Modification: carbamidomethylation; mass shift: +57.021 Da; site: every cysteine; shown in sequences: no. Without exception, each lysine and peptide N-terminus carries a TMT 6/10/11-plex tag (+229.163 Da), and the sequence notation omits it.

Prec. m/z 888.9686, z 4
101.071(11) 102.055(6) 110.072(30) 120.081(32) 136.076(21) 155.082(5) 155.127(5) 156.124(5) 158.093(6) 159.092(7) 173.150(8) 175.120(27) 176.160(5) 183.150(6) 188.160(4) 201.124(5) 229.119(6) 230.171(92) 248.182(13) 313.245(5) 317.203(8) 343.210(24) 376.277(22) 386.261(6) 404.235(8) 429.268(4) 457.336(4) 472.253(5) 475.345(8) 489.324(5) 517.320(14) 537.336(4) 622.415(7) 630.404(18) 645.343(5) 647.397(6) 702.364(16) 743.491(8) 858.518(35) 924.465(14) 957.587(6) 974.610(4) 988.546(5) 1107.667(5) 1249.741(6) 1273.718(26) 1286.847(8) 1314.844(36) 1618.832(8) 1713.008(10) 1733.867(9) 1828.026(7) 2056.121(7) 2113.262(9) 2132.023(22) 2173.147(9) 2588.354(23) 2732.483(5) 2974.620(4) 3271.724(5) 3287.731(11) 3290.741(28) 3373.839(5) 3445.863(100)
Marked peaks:
175.120 y1 +R
1618.832 y23 2+
317.203 b1 +S
404.235 b2 +S
517.320 b3 +I
630.404 b4 +L
743.491 b5 +L
858.518 b6 +D
957.587 b7 +V
1314.844 b8 +K
1713.008 b11 +PWD
1828.026 b12 +D
2173.147 b15 +ETD
158.093 y1-NH3
489.324 a3
1286.847 a8
102.055 imm(E)
159.092 imm(W)
230.171 tag ion
Best candidate: SSILLDVKPWDDETDM[Oxidation]AKLEECVR (confidence 0.99)
Share of listed intensity explained: 36%
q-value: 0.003
From protein: Elongation factor 1-beta (EEF1B2, P24534)

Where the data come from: The sample is from Homo sapiens. Sample details: strain: iPSC line with NKX2-1 GFP and SFTPC tdTomato reporters; material: iPSC-derived alveolar epithelial type 2 cells; genotype: doxycycline-inducible KRAS G12D in AAVS1; extract: whole proteome; tmt mix: doxycycline vs vehicle. Digested with trypsin. Data acquired on Q Exactive HF-X. Fragment peaks have been charge-reduced to 1+ wherever their charge could be determined.